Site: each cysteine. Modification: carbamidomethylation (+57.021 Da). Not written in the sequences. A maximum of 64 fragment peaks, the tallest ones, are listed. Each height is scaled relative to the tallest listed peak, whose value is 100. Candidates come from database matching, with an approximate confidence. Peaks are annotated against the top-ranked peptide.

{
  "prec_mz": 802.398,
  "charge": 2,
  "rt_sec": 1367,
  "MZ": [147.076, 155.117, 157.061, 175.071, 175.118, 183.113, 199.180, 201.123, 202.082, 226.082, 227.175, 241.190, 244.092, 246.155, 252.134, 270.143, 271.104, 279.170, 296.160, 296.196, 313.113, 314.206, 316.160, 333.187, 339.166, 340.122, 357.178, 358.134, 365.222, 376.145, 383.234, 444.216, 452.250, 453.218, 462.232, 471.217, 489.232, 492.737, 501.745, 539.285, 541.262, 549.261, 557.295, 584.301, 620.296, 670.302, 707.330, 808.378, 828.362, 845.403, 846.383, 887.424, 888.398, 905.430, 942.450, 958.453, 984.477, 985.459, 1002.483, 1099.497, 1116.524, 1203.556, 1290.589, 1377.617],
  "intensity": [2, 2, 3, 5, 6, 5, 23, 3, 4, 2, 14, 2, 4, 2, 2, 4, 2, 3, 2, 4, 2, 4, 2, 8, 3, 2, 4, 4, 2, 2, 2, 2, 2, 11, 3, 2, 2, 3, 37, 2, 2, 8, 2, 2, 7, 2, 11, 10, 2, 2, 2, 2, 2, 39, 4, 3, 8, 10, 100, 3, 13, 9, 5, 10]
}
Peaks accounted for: 1002.483 y10, 905.430 y9, 501.745 y10++, 199.180 a2, 227.175 b2, 1116.524 y11, 707.330 y7, 453.218 y9++, 1377.617 y14, 985.459 y10-NH3, 808.378 y8, 1203.556 y12, 549.261 y5, 333.187 y3, 984.477 y10-H2O, 620.296 y6, 175.118 y1, 183.113 internal-LS-H2O, 175.071 internal-SS, 1290.589 y13, 314.206 b3, 296.196 b3-H2O, 357.178 internal-PTSA, 202.082 internal-SN, 201.123 internal-LS, 157.061 internal-SS-H2O, 462.232 y4, 492.737 y10-H2O++, 1099.497 y11-NH3, 887.424 y9-H2O, 376.145 internal-SSSN, 296.160 internal-PPT, 444.216 y4-H2O, 147.076 internal-SS-CO, 888.398 y9-NH3, 541.262 internal-PPTSAS, 246.155 y2, 584.301 b6-H2O, 316.160 y3-NH3
Proposed peptides:
- LLSSSNPPTSASESAR - very high, 99%
Molecular formula: C65H110N20O27 | Share of listed intensity explained: 87% | Cleavages seen: 14 of 15 | Neutral mass: 1602.781 Da | Stretches of unproven order: none

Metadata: Sample details: run type: standard. The peptide ions were fragmented by HCD. Material: synthetic peptides.